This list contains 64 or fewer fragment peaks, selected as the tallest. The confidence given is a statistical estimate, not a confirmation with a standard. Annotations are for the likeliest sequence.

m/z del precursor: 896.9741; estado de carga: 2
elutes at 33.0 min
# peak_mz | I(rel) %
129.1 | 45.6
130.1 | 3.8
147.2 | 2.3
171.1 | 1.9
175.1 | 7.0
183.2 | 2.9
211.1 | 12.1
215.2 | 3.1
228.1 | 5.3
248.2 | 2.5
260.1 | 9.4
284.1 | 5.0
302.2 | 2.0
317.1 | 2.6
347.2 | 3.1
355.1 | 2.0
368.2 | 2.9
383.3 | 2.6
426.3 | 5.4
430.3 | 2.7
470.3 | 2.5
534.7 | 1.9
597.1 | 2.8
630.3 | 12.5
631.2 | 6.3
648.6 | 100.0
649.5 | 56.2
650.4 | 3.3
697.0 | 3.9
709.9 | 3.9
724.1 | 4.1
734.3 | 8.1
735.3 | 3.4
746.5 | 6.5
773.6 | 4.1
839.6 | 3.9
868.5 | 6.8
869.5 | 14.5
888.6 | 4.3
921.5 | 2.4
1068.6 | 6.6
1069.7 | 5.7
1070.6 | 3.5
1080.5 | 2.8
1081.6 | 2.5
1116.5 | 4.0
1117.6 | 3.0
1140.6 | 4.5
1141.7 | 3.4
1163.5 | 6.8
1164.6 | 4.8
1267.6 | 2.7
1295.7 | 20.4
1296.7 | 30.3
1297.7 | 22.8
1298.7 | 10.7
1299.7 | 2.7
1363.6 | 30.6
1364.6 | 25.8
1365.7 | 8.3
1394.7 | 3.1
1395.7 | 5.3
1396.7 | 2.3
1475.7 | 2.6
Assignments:
147.2: y1 +K
248.2: y2 +T
347.2: y3 +V
630.3: y5 +PW
1080.5: y9
1363.6: y12 +PGE
746.5: y13++ +K
171.1: b2 +LG
302.2: b3 +M
430.3: b4 +K
1163.5: b11
129.1: y1-H2O
284.1: b3-H2O
869.5: a9
631.2: y5 13C
1164.6: b11 13C
1364.6: y12 13C
Candidates, best first:
- LGMKPGEAIEHPWVTK (confidence 0.90)
PTMs: none; Calculated monoisotopic mass: 1791.9342 Da; Precursor mass error: -0.3 ppm; Intensity explained: 30%

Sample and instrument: Peptides were generated by digestion with trypsin. Spectra from Orbitrap Fusion, fragmentation method HCD. Fragments were measured at unit resolution, so match them within 0.5 m/z.